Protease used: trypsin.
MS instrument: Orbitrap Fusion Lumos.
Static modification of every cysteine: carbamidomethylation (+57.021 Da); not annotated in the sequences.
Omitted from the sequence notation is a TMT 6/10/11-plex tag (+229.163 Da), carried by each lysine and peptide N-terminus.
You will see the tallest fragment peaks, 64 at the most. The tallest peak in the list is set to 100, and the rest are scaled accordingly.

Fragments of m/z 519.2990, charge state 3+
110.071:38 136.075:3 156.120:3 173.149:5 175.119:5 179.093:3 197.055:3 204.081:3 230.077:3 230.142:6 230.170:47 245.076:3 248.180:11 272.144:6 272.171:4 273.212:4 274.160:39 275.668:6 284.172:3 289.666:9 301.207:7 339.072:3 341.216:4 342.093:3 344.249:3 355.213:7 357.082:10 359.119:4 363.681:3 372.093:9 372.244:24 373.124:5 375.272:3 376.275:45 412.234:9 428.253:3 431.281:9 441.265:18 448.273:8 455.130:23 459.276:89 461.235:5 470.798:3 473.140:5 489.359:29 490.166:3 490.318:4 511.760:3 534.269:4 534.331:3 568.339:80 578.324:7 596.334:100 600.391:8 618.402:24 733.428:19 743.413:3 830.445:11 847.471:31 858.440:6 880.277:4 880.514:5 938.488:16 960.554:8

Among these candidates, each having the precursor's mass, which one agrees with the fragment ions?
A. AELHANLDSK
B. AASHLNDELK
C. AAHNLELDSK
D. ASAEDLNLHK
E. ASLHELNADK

Best fit: B
Counting the matched b and y ions gives 4 for A, 14 for B, 5 for C, 3 for D and 3 for E.

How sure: confident, 99%
Fragment assignments: 110.071 H immonium, 230.077 internal ND, 230.170 cleaved tag, 245.076 internal DE, 273.212 a1, 289.666 b4-H2O 2+, 301.207 b1, 344.249 a2, 355.213 b5 2+, 359.119 internal NDE, 372.244 b2, 376.275 y1, 412.234 b6 2+, 431.281 a3, 441.265 b3-H2O, 459.276 b3, 461.235 b7-NH3 2+, 489.359 y2, 534.269 b8 2+, 568.339 a4, 578.324 b4-H2O, 596.334 b4, 600.391 y3-H2O, 618.402 y3, 733.428 y4, 830.445 y5-NH3, 847.471 y5, 938.488 b7, 960.554 y6